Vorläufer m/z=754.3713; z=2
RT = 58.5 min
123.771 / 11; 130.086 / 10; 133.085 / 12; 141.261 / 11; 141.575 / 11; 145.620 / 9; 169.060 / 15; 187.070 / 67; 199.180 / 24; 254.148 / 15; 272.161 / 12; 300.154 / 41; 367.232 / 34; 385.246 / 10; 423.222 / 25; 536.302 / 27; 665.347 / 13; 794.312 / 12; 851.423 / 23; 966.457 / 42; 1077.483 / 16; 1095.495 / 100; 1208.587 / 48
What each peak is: 423.22 y3 +FEK | 536.30 y4 +L | 665.35 y5 +E | 851.42 y6 +W | 966.46 y7 +D | 1095.50 y8 +E | 1208.59 y9 +I | 187.07 b2 +EG | 300.15 b3 +L | 130.09 y1-NH3 | 1077.48 y8-H2O | 169.06 b2-H2O | 272.16 a3
Candidate peptides:
  EGLIEDWELFEK	99%
Modifications: none | Precursor mass error: +2.5 ppm | Intensity explained: 75% | Cleavages seen: 8 of 11 | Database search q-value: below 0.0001 | Order not fixed by the main ion series: E1-G2, F10-K12

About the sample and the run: The sample was sourced from Caenorhabditis elegans. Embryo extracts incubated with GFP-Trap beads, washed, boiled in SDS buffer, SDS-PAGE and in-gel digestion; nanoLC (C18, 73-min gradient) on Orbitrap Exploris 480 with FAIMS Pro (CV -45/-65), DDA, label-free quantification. The sample: material: embryos; treatment: heat stress (26 °C); extract: GFP-Trap immunoprecipitation. The digest was prepared with trypsin. Mass spectrometer: Orbitrap Exploris 480. Fragmentation method: HCD.